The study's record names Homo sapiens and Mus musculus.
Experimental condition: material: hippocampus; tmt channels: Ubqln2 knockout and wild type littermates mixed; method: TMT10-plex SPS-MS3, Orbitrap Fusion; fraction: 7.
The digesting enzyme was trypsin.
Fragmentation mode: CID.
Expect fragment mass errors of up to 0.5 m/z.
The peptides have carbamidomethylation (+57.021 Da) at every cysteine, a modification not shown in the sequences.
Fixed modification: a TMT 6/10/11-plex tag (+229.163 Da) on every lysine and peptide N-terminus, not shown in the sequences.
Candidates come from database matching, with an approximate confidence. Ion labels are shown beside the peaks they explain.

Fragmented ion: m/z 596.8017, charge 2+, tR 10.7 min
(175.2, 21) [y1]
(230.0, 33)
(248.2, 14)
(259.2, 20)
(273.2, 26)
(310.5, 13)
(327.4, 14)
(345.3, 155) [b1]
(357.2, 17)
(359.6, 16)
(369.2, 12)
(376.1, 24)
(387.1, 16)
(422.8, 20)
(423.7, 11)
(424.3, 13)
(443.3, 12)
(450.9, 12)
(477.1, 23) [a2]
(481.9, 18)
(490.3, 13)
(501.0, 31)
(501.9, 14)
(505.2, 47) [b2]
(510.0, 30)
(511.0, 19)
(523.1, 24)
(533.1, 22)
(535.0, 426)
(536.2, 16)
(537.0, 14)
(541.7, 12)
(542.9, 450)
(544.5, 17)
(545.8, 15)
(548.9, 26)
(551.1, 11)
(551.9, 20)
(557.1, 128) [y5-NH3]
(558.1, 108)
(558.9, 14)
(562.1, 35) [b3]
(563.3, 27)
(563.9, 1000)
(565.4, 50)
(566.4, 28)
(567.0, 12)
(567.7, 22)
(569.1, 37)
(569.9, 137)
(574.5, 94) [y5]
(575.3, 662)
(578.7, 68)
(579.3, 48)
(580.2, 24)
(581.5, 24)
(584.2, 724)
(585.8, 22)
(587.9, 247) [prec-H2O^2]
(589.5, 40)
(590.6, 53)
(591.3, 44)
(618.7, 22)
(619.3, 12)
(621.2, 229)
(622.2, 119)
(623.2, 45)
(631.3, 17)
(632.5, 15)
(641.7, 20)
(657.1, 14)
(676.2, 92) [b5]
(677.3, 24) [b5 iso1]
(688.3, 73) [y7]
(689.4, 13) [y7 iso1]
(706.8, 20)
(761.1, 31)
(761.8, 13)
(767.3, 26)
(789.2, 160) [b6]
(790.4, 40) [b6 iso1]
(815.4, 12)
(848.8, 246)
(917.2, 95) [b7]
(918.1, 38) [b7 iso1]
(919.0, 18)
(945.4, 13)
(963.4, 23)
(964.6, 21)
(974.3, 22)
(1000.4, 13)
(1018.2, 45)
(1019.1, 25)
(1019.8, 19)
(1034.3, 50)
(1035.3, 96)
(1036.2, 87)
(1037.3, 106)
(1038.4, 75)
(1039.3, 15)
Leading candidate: DCGGGLQTR (prob. 99%)
Mods: only the fixed ones
Formula: C44[13C]4H82N15[15N]O17S
Intensity explained: 17%
Bond coverage: 8 of 8
Precursor neutral mass: 1191.589 Da